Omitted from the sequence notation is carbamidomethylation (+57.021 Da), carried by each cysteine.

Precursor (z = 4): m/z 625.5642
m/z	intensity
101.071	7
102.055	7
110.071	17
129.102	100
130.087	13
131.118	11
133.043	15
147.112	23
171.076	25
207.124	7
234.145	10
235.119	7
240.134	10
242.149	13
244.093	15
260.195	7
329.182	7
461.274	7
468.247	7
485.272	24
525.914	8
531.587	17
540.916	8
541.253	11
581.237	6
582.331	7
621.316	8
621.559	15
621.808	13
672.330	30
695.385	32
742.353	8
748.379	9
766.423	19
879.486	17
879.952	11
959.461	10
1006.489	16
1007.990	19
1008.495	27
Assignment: KEGGLPCGSDKEQPHLAPHNSLK - probable, 90%
Modifications: only the fixed ones
Elemental formula: C106H171N33O35S
Calculated mass: 2498.2336 Da
From protein: Crystallin beta-gamma domain containing 1 (Crybg1, A0A0G2JG52)
Protein positions: 1234-1256
Precursor neutral mass: 2498.228 Da
Explained peaks: y1-H2O = 129.102 | y6 = 695.385 | y18+++ = 672.330 | y18++ isotope = 1008.495 | b5 = 485.272 | y1 = 147.112 | y18++ = 1007.990 | y7 = 766.423 | H immonium = 110.071 | int(EGG) = 244.093 | C(cam) immonium = 133.043 | y1-NH3 = 130.087 | b15+++ isotope = 541.253 | b2-H2O = 240.134 | y17++ = 959.461 | b7 = 742.353 | p-NH3++++ = 621.316 | b15+++ = 540.916 | y2 = 260.195 | E immonium = 102.055 | b5-NH3 = 468.247 | b6 = 582.331 | y4 = 461.274 | Q immonium = 101.071

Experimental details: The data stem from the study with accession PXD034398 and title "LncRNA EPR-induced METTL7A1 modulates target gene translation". The sample derives from Mus musculus. Protease for the digest: trypsin. The mass spectrometer used for acquisition was Q Exactive.